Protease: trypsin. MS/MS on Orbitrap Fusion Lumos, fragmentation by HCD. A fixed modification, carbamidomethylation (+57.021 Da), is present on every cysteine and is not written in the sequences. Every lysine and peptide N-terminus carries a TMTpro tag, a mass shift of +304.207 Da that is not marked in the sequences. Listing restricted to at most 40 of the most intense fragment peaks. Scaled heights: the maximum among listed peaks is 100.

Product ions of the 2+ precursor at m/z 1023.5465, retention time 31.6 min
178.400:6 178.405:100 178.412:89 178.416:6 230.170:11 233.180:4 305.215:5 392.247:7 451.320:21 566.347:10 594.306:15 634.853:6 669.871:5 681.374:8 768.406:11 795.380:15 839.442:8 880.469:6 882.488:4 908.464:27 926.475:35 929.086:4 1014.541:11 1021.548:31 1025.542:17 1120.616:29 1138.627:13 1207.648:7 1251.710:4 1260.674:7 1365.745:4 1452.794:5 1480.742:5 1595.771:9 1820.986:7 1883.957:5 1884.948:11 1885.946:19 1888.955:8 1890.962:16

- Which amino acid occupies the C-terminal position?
  Lysine, K.

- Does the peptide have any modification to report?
  No reportable modification.

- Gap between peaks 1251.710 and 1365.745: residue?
  Observed 114.035, residue mass 114.043, matched to asparagine (N).

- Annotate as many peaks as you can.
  {"y1": 451.32, "y2": 566.35, "y3": 681.37, "y4": 768.41, "y5": 839.44, "y6": 926.48, "y7": 1025.54, "y8": 1138.63, "y9": 1251.71, "y10": 1365.75, "y11": 1452.79, "b1": 392.25, "b3": 594.31, "b5": 795.38, "b6": 908.46, "b7": 1021.55, "b8": 1120.62, "b9": 1207.65, "b12": 1480.74, "b13": 1595.77, "b10-H2O": 1260.67, "a6": 880.47, "parent-H2O^2": 1014.54, "whole tag": 305.22}

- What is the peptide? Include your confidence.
  * SSDSNLLVSASDDK [confident, 99%]

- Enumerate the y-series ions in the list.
  y1, y2, y3, y4, y5, y6, y7, y8, y9, y10 and y11.

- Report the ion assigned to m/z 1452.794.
  Identity of m/z 1452.794: y11 - the last 11 residues (SNLLVSASDDK), charge 1+.

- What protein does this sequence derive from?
  WD repeat-containing protein 5 (WDR5, P61964), residues 96 to 109.